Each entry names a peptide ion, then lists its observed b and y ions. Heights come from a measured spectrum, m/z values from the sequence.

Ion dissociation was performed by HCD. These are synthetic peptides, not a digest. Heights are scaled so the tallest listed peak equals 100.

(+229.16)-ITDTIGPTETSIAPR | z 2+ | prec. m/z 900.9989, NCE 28
• 559.329;100 (b3)
• 1242.669;65 (y12)
• 1028.537;58 (y10)
• 343.254;51 (b1)
• 773.461;43 (b5)
• 1458.743;33 (y14)
• 660.377;27 (b4)
• 830.482;25 (b6)
• 644.373;23 (y6)
• 971.516;22 (y9)
• 444.302;18 (b2)
• 1141.621;14 (y11)
• 272.172;13 (y2)
• 1157.625;12 (b9)
• 1357.696;11 (y13)
• 343.209;9 (y3)
• 1529.826;7 (b13)
• 175.119;4 (y1)
• 543.325;4 (y5)
• 456.293;3 (y4)
• 874.463;3 (y8)
• 1345.705;3 (b11)

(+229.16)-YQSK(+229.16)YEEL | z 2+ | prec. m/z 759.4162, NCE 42
• 393.234;100 (b1)
• 521.292;66 (b2)
• 608.324;35 (b3)
• 483.295;26 (b4++)
• 629.348;24 (b6++)
• 997.540;16 (y6)
• 564.826;13 (b5++)
• 910.508;10 (y5)
• 1125.599;10 (y7)
• 693.869;8 (b7++)
• 132.102;5 (y1)
• 261.145;2 (y2)

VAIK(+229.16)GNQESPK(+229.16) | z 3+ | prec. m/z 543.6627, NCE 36
• 473.328;100 (y2)
• 560.361;58 (y3)
• 376.276;39 (y1)
• 689.403;30 (y4)
• 237.168;24 (y2++)
• 673.396;22 (y8++)
• 171.113;11 (b2)
• 641.455;10 (b4)
• 729.938;9 (y9++)
• 812.519;9 (b6)
• 817.462;7 (y5)
• 470.793;5 (b7++)
• 698.476;5 (b5)
• 280.684;3 (y3++)
• 406.763;3 (b6++)
• 284.197;2 (b3)
• 988.526;2 (y7)

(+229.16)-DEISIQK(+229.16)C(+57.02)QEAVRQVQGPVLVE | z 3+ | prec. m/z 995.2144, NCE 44
• 474.240;100 (b2)
• 345.197;87 (b1)
• 674.356;53 (b4)
• 587.324;40 (b3)
• 148.060;20 (y1)
• 845.448;17 (b10++)
• 247.129;15 (y2)
• 787.440;14 (b5)
• 915.498;13 (b6)
• 880.966;11 (b11++)
• 636.882;10 (b7++)
• 780.926;8 (b9++)
• 930.500;8 (b12++)
• 716.897;6 (b8++)
• 1008.551;3 (b13++)
• 1072.580;3 (b14++)
• 1186.144;2 (b16++)
• 1214.655;2 (b17++)
• 1294.748;2 (y12)
• 556.334;1 (y5)

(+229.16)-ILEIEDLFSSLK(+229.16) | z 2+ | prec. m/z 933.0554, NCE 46
• 343.254;100 (b1)
• 585.381;91 (b3)
• 456.338;54 (b2)
• 942.535;51 (b6)
• 376.276;42 (y1)
• 698.465;17 (b4)
• 489.360;14 (y2)
• 663.424;14 (y4)
• 576.392;13 (y3)
• 827.508;11 (b5)
• 810.492;8 (y5)
• 1055.619;7 (b7)
• 923.576;5 (y6)
• 1038.603;2 (y7)
• 1167.646;2 (y8)
• 1202.687;2 (b8)